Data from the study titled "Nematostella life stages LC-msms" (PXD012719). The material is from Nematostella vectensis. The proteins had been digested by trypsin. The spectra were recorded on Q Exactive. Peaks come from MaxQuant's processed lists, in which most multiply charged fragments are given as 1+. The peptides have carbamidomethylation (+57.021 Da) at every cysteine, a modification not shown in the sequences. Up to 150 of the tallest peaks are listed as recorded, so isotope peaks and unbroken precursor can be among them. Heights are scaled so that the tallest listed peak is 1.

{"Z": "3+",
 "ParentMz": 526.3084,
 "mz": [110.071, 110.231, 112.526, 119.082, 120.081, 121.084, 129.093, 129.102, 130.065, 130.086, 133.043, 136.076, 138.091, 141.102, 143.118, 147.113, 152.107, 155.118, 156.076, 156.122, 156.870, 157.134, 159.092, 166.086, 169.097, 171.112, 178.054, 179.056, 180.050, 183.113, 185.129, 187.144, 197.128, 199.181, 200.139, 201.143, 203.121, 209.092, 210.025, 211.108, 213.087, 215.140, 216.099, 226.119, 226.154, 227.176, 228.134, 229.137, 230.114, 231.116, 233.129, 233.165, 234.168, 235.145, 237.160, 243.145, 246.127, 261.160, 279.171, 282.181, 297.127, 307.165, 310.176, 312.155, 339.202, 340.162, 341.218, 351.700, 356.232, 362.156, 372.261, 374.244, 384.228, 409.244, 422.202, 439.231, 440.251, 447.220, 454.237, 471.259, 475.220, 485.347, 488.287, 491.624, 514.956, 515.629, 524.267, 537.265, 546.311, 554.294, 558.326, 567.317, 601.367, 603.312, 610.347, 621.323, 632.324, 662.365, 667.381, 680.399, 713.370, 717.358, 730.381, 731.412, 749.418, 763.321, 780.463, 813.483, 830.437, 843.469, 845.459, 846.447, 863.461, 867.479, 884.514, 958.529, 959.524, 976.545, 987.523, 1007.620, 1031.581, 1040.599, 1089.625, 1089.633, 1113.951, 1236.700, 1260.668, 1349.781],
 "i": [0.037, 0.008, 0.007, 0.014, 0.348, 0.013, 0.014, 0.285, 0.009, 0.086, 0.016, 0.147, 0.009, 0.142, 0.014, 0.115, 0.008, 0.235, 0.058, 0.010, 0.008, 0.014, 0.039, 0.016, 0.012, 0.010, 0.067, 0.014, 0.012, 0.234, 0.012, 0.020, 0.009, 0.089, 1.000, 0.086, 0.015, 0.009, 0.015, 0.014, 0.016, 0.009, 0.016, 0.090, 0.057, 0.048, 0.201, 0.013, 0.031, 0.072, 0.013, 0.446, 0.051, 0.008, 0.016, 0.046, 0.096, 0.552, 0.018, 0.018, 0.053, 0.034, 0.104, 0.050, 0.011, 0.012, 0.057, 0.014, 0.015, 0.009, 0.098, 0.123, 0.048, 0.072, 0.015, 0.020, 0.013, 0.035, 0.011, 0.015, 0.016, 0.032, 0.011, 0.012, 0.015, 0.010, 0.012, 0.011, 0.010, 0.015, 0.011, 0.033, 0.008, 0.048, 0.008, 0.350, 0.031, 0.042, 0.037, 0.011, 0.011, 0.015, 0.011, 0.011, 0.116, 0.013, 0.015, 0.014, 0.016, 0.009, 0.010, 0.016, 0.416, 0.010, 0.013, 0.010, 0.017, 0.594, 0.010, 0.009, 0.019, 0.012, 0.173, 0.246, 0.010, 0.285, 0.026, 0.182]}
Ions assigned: 120.081 is Imm-F, 121.084 is Imm-F isotope, 129.102 is y1-H2O, 130.086 is y1-NH3, 136.076 is Imm-Y, 147.113 is y1, 199.181 is IL-CO internal, 200.139 is a2, 201.143 is a2 isotope, 211.108 is b2-NH3, 213.087 is PD internal, 226.154 is KP internal, 227.176 is IL internal, 228.134 is b2, 229.137 is b2 isotope, 233.165 is LF-CO internal, 234.168 is LF-CO internal isotope, 243.145 is NK internal, 261.160 is LF internal, 310.176 is y2, 312.155 is PDV internal, 341.218 is b3, 356.232 is INK internal, 374.244 is ILF internal, 409.244 is y3, 440.251 is KPDV internal, 471.259 is b4-NH3, 475.220 is PDVY internal, 488.287 is b4, 524.267 is y4, 601.367 is b5, 603.312 is y5-H2O, 621.323 is y5, 731.412 is y6-H2O, 749.418 is y6, 863.461 is y7, 958.529 is y8-H2O, 959.524 is y8-NH3, 976.545 is y8, 1089.633 is y9, 1236.700 is y10, 1349.781 is y11
Peptide matches:
* NILFIINKPDVYK (0.99)
Modifications: none; Elemental formula: C76H121N17O19; Error: +0.6 ppm; Share of listed intensity explained: 72%; Backbone bonds with an ion: 11 of 12; Precursor neutral mass: 1575.903 Da; Order not shown by the fragments: N1-I2